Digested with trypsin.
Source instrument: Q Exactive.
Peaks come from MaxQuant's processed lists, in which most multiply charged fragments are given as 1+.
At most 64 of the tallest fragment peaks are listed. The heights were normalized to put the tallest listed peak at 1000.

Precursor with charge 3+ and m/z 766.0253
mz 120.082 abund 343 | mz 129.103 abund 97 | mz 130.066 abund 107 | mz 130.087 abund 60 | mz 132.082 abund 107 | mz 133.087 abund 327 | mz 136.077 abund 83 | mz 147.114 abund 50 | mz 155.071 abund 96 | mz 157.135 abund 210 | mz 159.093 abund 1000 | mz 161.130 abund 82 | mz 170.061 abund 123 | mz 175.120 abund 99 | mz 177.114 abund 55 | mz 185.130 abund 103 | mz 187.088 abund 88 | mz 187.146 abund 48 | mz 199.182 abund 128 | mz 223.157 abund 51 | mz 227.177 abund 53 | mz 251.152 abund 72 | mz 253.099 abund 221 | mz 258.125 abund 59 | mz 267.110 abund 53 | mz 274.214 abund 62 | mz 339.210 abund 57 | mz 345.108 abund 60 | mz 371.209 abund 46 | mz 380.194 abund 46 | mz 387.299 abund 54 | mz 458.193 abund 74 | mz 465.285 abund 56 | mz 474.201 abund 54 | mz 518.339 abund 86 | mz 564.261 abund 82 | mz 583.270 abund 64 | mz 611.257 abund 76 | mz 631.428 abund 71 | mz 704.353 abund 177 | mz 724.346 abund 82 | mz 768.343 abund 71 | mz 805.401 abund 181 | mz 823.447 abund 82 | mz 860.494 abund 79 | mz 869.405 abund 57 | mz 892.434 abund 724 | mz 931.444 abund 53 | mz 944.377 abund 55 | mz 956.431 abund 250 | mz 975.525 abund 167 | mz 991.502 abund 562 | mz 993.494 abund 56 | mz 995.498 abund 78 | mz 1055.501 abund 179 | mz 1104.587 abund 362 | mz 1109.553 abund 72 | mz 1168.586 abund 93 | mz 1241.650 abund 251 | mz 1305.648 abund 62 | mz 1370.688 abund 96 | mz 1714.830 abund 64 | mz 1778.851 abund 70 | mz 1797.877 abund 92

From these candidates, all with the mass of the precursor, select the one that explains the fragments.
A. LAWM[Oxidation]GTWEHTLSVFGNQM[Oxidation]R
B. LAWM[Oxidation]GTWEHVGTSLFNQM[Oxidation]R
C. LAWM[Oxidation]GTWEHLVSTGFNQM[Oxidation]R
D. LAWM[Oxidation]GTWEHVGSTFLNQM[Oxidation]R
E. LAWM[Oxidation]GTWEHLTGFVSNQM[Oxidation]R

Select C (LAWM[Oxidation]GTWEHLVSTGFNQM[Oxidation]R).

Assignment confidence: near certain
Ions assigned: 120.082: F immonium | 157.135: a2 | 159.093: W immonium | 175.120: y1 | 185.130: b2 | 371.209: b3 | 380.194: internal EHL | 474.201: internal GTWE | 564.261: y4 | 704.353: y6-64 | 768.343: y6 | 805.401: y7-64 | 869.405: y7 | 892.434: y8-64 | 956.431: y8 | 991.502: y9-64 | 1055.501: y9 | 1104.587: y10-64 | 1168.586: y10 | 1241.650: y11-64 | 1305.648: y11 | 1370.688: y12-64 | 1714.830: b15-18 | 1778.851: y15